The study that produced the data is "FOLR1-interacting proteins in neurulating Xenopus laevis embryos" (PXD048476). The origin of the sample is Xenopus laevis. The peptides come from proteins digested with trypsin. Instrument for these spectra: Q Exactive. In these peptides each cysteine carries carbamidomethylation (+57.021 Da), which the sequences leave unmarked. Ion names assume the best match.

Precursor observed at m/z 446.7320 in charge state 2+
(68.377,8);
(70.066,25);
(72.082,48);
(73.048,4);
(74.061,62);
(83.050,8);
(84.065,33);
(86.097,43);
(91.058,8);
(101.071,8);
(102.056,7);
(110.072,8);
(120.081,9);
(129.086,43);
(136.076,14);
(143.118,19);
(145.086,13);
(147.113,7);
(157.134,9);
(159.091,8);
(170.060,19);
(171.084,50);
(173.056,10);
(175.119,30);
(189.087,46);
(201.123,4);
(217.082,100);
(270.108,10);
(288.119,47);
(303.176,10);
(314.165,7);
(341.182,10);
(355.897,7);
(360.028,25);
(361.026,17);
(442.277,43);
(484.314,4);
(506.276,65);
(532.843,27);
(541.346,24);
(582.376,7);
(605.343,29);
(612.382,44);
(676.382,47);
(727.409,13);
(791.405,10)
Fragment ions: 175.12 y1, 506.28 y4, 605.34 y5, 303.18 y5^2, 676.38 y6, 791.41 y7, 217.08 b2, 288.12 b3, 442.28 y4-64, 541.35 y5-64, 612.38 y6-64, 727.41 y7-64, 270.11 b3-18, 74.06 a1, 189.09 a2, 72.08 imm(V), 86.10 imm(L/I)
Peptide: TDAVM(ox)ALR (confidence 0.99)
Modifications: oxidation on M5
Molecular formula: C36H65N11O13S
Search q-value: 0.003
Precursor neutral mass: 891.449 Da